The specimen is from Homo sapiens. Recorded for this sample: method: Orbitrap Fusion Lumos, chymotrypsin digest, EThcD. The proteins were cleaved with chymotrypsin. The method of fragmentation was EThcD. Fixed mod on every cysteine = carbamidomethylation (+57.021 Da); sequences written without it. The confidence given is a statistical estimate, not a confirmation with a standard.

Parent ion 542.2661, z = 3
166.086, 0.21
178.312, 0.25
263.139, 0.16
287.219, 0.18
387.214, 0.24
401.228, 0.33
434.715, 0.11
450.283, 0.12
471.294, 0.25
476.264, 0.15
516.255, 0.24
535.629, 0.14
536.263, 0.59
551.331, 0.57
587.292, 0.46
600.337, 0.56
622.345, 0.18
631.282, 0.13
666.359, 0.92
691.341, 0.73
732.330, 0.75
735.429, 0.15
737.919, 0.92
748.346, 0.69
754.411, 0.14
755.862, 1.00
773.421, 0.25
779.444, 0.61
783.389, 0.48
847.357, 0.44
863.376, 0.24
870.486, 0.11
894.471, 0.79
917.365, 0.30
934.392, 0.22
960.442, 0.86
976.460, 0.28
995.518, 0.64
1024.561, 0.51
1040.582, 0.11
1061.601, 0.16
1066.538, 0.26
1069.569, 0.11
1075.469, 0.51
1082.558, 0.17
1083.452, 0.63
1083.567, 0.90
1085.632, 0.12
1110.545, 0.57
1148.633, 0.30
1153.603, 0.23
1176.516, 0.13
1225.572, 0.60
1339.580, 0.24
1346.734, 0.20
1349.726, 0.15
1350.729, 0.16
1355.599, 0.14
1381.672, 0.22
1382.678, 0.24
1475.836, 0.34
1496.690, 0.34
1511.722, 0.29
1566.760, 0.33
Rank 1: LRYTDLDTDDREL
P(correct): 0.99
Lower-ranked matches: none
Mods: none
Elemental formula: C68H109N19O27
Monoisotopic mass: 1623.7740 Da
Share of listed intensity explained: 56%
Bond coverage: 11 of 12
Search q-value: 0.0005
Protein: FRAS1-related extracellular matrix protein 2 (FREM2, Q5SZK8)
Location: 726-738
Taxon: Homo sapiens
Fragment assignments: c2 287.22; z3 401.23; c3 450.28; z4 516.26; p-H2O^3 536.26; c4 551.33; z5 631.28; c5 666.36; c11^2 691.34; z6 732.33; y6 748.35; c12^2 755.86; c6 779.44; z7 847.36; y7 863.38; c7 894.47; z8 960.44; y8 976.46; c8 995.52; z9 1075.47; c9 1110.55; z10 1176.52; c10 1225.57; z11 1339.58; y11 1355.60; c11 1381.67; c11 iso1 1382.68; z12+H 1496.69